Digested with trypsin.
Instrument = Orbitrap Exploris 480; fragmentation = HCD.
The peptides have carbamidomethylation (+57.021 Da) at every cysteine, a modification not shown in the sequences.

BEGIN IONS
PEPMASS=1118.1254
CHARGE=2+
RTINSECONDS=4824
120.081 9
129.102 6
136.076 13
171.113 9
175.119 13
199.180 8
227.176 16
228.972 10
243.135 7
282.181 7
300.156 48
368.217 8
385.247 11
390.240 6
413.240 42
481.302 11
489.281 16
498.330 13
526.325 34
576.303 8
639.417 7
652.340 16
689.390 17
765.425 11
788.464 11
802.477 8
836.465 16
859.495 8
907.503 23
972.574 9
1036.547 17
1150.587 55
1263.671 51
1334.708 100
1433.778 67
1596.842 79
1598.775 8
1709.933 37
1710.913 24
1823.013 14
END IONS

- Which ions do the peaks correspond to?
  175.119 y1, 489.281 y5, 652.340 y6, 765.425 y7, 836.465 y8, 907.503 y9, 1036.547 y10, 1150.587 y11, 1263.671 y12, 1334.708 y13, 1433.778 y14, 1596.842 y15, 1709.933 y16, 1823.013 y17, 171.113 b2, 300.156 b3, 413.240 b4, 526.325 b5, 802.477 b7, 972.574 b9, 385.247 a4, 498.330 a5, 199.180 int. IL-CO, 227.176 int. IL, 243.135 int. EI, 390.240 int. LLY, 136.076 immonium Y

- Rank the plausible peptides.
  IGEILLYVALNEAALYGSVAR (0.99)

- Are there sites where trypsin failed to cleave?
  Missed cleavages: none.